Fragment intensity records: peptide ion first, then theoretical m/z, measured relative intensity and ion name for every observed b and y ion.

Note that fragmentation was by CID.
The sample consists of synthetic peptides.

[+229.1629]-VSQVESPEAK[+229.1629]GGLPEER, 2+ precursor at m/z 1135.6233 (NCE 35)
-----
329.2386;7 b1
416.2707;10 b2
433.2041;4 y3
530.2569;29 y4
544.3292;34 b3
593.3431;2 y9(2+)
643.3409;32 y5
700.3624;9 y6
706.3907;6 y11(2+)
749.9068;15 y12(2+)
757.3839;38 y7
772.4402;83 b5
785.9457;2 b11(2+)
814.4564;12 b12(2+)
859.4723;47 b6
863.9623;9 y14(2+)
870.9985;18 b13(2+)
919.5248;4 b14(2+)
927.9916;4 y15(2+)
956.5250;2 b7
971.5076;36 y16(2+)
984.0461;7 b15(2+)
1048.5674;27 b16(2+)
1085.5676;48 b8
1114.6418;22 y8
1156.6047;10 b9
1185.6790;67 y9
1314.7214;6 y10
1411.7743;77 y11
1498.8063;100 y12
1513.8627;33 b10
1570.8840;13 b11
1627.9055;54 b12
1726.9172;23 y14
1740.9896;44 b13
1838.0424;5 b14
1854.9758;6 y15
1942.0079;42 y16
1967.0850;32 b15
-----

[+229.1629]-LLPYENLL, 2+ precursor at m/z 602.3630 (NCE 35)
-----
245.1860;8 y2
359.2289;8 y3
456.3383;58 b2
488.2715;8 y4
716.4544;25 b4
748.3876;42 y6
845.4970;25 b5
959.5400;100 b6
-----

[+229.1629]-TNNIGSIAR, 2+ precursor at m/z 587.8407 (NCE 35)
-----
175.1190;24 y1
246.1561;3 y2
252.1505;2 y5(2+)
331.2179;26 b1
359.2401;40 y3
365.7140;6 y7(2+)
445.2608;8 b2
446.2722;6 y4
503.2936;21 y5
559.3038;43 b3
616.3777;13 y6
672.3878;26 b4
729.4092;19 b5
730.4206;15 y7
816.4413;94 b6
844.4636;33 y8
929.5254;37 b7
1000.5625;100 b8
-----

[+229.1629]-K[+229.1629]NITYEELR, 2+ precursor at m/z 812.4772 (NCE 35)
-----
288.2030;43 y2
417.2456;19 y3
458.3050;12 b4(2+)
539.8367;11 b5(2+)
546.2882;5 y4
587.4281;23 b1
604.3580;47 b6(2+)
668.8793;100 b7(2+)
701.4710;20 b2
709.3515;10 y5
725.4213;61 b8(2+)
814.5551;5 b3
915.6028;11 b4
923.4833;11 y7
1037.5262;29 y8
1078.6661;11 b5
1207.7087;42 b6
1336.7513;86 b7
1449.8353;28 b8
-----

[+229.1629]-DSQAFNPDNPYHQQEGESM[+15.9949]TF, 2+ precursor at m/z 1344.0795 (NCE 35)
-----
432.2292;2 b2
560.2878;12 b3
630.2440;1 y5
631.3249;17 b4
687.2654;1 y6
778.3933;28 b5
808.3705;3 b12(2+)
816.3080;2 y7
872.3998;8 b13(2+)
892.4362;78 b6
936.4291;9 b14(2+)
944.3666;3 y8
989.4890;5 b7
1000.9504;28 b15(2+)
1029.4612;5 b16(2+)
1072.4252;5 y9
1093.9824;43 b17(2+)
1104.5159;100 b8
1128.4685;8 y19(2+)
1137.4985;14 b18(2+)
1209.4841;17 y10
1211.0162;11 b19(2+)
1218.5588;61 b9
1261.5400;4 b20(2+)
1315.6116;3 b10
1372.5474;3 y11
1469.6002;26 y12
1478.6749;20 b11
1583.6431;31 y13
1615.7339;21 b12
1698.6700;2 y14
1743.7925;13 b13
1795.7228;21 y15
1871.8510;6 b14
1909.7657;6 y16
-----

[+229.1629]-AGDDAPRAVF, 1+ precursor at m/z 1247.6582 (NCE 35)
-----
473.2557;4 b3
492.2929;3 y4
588.2827;11 b4
589.3456;11 y5
659.3198;5 b5
660.3828;100 y6
775.4097;52 y7
890.4366;2 y8
912.4736;7 b7
947.4581;2 y9
983.5108;5 b8
1082.5792;17 b9
-----

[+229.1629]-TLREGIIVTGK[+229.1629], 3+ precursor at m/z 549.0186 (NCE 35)
-----
267.6761;2 y3(2+)
300.7052;5 b3(2+)
331.2179;2 b1
365.2265;5 b4(2+)
376.2757;8 y1
393.7372;7 b5(2+)
433.2972;41 y2
444.3019;3 b2
450.2792;22 b6(2+)
506.8213;33 b7(2+)
534.3448;100 y3
556.3555;18 b8(2+)
601.3770;2 y9(2+)
606.8793;17 b9(2+)
633.4133;38 y4
635.3900;5 b10(2+)
657.9189;7 y10(2+)
729.4457;2 b4
746.4974;70 y5
786.4671;1 b5
859.5814;1 y6
899.5512;8 b6
916.6029;4 y7
1012.6353;8 b7
1045.6455;2 y8
1111.7036;4 b8
-----

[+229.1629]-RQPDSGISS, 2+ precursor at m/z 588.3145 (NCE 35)
-----
193.0819;4 y2
306.1660;1 y3
363.1874;100 y4
386.2713;11 b1
407.2245;6 b5(2+)
435.7352;16 b6(2+)
450.2195;3 y5
492.2772;46 b7(2+)
514.3299;15 b2
535.7932;79 b8(2+)
565.2464;6 y6
662.2991;8 y7
726.4096;13 b4
790.3577;2 y8
870.4631;7 b6
983.5472;8 b7
-----

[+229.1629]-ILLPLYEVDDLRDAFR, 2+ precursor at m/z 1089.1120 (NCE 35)
-----
343.2543;18 b1
393.2245;28 y3
456.3383;49 b2
508.2514;12 y4
569.4224;79 b3
618.3044;1 y10(2+)
664.3525;1 y5
666.4752;3 b4
699.8361;3 y11(2+)
777.4366;73 y6
779.5592;15 b5
804.9045;11 y13(2+)
835.4899;3 b12(2+)
861.4465;6 y14(2+)
892.4636;85 y7
917.9885;11 y15(2+)
928.5220;4 b14(2+)
942.6226;16 b6
1002.0562;17 b15(2+)
1007.4905;7 y8
1071.6652;78 b7
1106.5588;8 y9
1170.7335;11 b8
1235.6014;3 y10
1285.7605;100 b9
1398.6648;5 y11
1400.7875;97 b10
1511.7489;2 y12
1513.8715;4 b11
1608.8016;36 y13
1669.9727;13 b12
1721.8857;5 y14
1784.9995;47 b13
1834.9697;6 y15
1856.0366;2 b14
-----

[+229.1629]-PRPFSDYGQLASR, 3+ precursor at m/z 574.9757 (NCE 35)
-----
175.1190;4 y1
242.1657;2 b2(2+)
262.1510;2 y2
316.1797;1 y6(2+)
327.2230;1 b1
333.1881;5 y3
397.7114;1 y7(2+)
407.7423;4 b5(2+)
446.2722;7 y4
465.2558;100 b6(2+)
483.3241;3 b2
498.7409;3 y9(2+)
546.7874;16 b7(2+)
580.3768;2 b3
620.8015;2 y11(2+)
631.3522;18 y6
639.3275;32 b9(2+)
695.8694;19 b10(2+)
698.8521;3 y12(2+)
727.4453;1 b4
731.3880;12 b11(2+)
774.9041;15 b12(2+)
794.4155;41 y7
814.4773;1 b5
909.4424;3 y8
929.5042;3 b6
996.4745;2 y9
1149.5890;1 b8
1240.5957;2 y11
1277.6476;1 b9
-----

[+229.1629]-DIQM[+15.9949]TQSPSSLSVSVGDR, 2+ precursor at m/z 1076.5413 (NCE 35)
-----
345.1971;50 b1
533.2678;25 y5
586.3398;50 b3
719.3682;50 y7
919.4843;25 y9
962.4814;50 b6
1049.5134;75 b7
1103.5691;100 y11
1190.6012;100 y12
1318.6598;25 y13
1419.7074;50 y14
1977.9636;50 b17
-----